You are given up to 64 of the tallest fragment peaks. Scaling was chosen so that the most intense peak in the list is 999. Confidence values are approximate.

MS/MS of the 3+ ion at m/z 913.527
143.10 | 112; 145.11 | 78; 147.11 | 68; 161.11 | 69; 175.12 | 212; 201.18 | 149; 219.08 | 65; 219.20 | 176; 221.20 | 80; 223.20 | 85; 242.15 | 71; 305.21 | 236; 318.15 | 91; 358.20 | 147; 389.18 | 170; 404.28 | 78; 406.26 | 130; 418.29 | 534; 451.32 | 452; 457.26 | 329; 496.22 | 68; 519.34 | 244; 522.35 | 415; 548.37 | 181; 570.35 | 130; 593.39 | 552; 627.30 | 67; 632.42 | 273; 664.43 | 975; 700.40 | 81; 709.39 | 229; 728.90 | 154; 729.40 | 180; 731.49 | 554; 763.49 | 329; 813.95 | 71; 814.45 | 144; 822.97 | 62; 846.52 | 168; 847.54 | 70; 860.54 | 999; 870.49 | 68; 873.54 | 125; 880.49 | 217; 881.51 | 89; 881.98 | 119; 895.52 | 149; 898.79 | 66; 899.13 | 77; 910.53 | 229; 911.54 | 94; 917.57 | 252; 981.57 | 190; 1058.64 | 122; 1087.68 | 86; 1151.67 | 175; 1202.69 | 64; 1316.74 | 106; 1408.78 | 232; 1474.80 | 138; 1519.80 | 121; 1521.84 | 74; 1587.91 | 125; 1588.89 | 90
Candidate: [iTRAQ8plex]-TILVEPTSGNTGIGLAM[Oxidation]VAAAK[iTRAQ8plex]
ID confidence: 99%
Modified residues: an iTRAQ 8-plex tag on the N-terminus, oxidation on M17 and an iTRAQ 8-plex tag on K22
Elemental formula: C106[13C]14H208N30[15N]2O37S
Theoretical neutral mass: 2737.5509 Da
Bonds covered: 17 of 21
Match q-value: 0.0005
From protein: Tryptophan synthase beta chain-like PALP domain-containing protein (PTTT1_LOCUS30265, A0A8J9T8I4)
Residues whose order the peaks leave open: P6-T7, S8-G9, T11-G12, G14-L15
Marked peaks:
860.54: b5
664.43: y4
731.49: b4
593.39: y3
451.32: y1
522.35: y2
763.49: y5
632.42: b3
917.57: y7-CH4SO
519.34: b2
305.21: intact tag
910.53: y6
981.57: y7
1151.67: y9
389.18: internal GLAM[Oxidation]
1474.80: b12
406.26: b1
1058.64: b7
1316.74: b10
318.15: internal AM[Oxidation]V
1087.68: y9-CH4SO
242.15: internal GLA
219.08: internal AM[Oxidation]
1202.69: b9

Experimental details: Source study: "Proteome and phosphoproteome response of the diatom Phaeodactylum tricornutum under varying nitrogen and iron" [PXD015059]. Biological source: Phaeodactylum tricornutum. Conditions of this sample: material: cells. For digestion, trypsin was used. The instrument used was LTQ Orbitrap Velos.